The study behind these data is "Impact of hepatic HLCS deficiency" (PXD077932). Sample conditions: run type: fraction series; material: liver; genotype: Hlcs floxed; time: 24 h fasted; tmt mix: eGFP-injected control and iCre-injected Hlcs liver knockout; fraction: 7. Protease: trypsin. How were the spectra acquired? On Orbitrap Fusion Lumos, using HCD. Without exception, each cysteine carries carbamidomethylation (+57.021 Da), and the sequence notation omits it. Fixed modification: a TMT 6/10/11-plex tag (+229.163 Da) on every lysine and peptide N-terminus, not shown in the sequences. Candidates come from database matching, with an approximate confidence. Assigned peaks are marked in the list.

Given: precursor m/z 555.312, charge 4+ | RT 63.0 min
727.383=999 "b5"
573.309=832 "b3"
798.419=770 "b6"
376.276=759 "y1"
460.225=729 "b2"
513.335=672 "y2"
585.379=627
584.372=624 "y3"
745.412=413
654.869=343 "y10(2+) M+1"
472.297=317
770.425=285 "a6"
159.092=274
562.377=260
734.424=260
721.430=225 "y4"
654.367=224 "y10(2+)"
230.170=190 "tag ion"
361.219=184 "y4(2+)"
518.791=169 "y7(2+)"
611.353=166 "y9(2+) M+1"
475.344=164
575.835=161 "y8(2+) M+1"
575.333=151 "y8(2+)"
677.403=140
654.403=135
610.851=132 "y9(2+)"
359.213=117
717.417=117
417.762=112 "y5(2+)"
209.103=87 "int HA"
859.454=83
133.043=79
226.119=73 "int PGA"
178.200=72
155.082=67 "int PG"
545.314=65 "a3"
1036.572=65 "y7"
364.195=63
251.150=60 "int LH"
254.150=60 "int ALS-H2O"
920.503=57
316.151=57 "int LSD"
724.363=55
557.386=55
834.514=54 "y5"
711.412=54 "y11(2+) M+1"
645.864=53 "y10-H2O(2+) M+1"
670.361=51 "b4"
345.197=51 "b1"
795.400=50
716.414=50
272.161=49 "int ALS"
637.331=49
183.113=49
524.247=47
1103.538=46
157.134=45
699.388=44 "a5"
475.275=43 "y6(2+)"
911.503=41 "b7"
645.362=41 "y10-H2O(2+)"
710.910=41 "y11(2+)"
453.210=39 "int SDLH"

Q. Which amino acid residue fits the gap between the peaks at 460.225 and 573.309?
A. The separation is 113.084, consistent with leucine or isoleucine (L/I) at residue mass 113.084.

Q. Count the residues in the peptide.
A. Residues: 17.

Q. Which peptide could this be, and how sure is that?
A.
- DDLPGALSALSDLHAHK: near certain